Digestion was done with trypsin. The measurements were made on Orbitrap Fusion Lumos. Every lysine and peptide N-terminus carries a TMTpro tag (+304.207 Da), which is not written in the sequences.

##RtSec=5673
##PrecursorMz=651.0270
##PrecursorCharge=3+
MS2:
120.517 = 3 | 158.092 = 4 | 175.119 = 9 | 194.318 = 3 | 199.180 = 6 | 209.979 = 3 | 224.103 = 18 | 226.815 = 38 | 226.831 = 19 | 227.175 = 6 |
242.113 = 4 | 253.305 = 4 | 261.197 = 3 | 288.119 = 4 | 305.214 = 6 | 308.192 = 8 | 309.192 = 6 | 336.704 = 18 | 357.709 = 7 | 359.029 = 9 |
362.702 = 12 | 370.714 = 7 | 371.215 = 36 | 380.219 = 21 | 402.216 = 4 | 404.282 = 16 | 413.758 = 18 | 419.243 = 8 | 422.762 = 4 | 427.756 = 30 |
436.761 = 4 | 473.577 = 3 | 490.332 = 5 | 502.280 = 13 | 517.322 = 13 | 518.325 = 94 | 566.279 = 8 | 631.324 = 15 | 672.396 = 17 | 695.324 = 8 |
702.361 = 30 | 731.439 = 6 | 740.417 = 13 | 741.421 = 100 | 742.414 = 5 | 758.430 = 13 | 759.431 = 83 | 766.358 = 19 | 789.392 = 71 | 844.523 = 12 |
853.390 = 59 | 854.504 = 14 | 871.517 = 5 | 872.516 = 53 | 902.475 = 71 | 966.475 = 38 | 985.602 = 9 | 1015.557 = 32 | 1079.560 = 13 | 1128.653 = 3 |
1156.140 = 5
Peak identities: 175.12 (y1 +R) | 419.24 (y3 +ML) | 566.28 (y4 +M[Oxidation]) | 695.32 (y5 +E) | 766.36 (y6 +A) | 853.39 (y7 +S) | 966.48 (y8 +L) | 1079.56 (y9 +I) | 404.28 (b1 +V) | 518.33 (b2 +N) | 672.40 (b4 +PG) | 759.43 (b5 +S) | 872.52 (b6 +I) | 985.60 (b7 +I) | 158.09 (y1-NH3) | 402.22 (y3-NH3) | 502.28 (y4-CH4SO) | 631.32 (y5-CH4SO) | 702.36 (y6-CH4SO) | 789.39 (y7-CH4SO) | 902.48 (y8-CH4SO) | 1015.56 (y9-CH4SO) | 741.42 (b5-H2O) | 854.50 (b6-H2O) | 490.33 (a2) | 731.44 (a5) | 844.52 (a6) | 199.18 (int II-CO) | 224.10 (int PGS-H2O) | 227.18 (int II) | 242.11 (int PGS) | 288.12 (int SAE) | 305.21 (whole tag)
Assignment: VNPGSIILSAEM[Oxidation]MLR - confident
Chemical formula: C78[13C]7H148N20[15N]2O25S2 | Error: -0.6 ppm | Matched intensity: 73% | Cleavages seen: 12 of 14 | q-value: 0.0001 | Stretches of unproven order: P3-G4, M13-L14